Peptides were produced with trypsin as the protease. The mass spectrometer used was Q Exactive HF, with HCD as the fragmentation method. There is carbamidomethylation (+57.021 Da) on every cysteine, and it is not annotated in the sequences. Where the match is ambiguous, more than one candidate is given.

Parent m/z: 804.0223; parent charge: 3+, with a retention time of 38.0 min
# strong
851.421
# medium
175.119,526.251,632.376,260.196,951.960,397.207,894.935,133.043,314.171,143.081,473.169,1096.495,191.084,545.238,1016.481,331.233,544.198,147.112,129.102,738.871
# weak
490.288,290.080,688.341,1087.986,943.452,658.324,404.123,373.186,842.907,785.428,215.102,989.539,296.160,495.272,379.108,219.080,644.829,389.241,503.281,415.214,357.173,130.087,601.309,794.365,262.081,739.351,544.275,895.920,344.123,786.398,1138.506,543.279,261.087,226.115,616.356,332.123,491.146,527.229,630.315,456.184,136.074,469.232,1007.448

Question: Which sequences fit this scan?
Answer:
* SMCENSPQTSSPDLSSEELRR: 99%

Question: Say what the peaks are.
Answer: 133.043 imm. C(cam), 175.119 y1, 191.084 a2, 219.080 b2, 290.080 int. CE, 379.108 b3, 404.123 int. CEN, 495.272 y8^2, 544.275 y9-17^2, 601.309 y10^2, 644.829 y11^2, 688.341 y12^2, 738.871 y13^2, 842.907 y15-17^2, 851.421 y15^2, 894.935 y16^2, 943.452 y17-17^2, 951.960 y17^2, 989.539 y8, 1016.481 y18^2, 1087.986 y19-17^2, 1096.495 y19^2

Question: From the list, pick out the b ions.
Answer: b2 and b3.

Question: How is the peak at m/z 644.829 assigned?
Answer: The annotation at m/z 644.829 is y11^2, which stands for the last 11 residues (SPDLSSEELRR), charge 2+.

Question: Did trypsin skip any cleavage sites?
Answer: n = 1; after R20.

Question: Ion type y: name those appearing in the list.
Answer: y1, y8, y10, y11, y12, y13, y15, y16, y17, y18 and y19.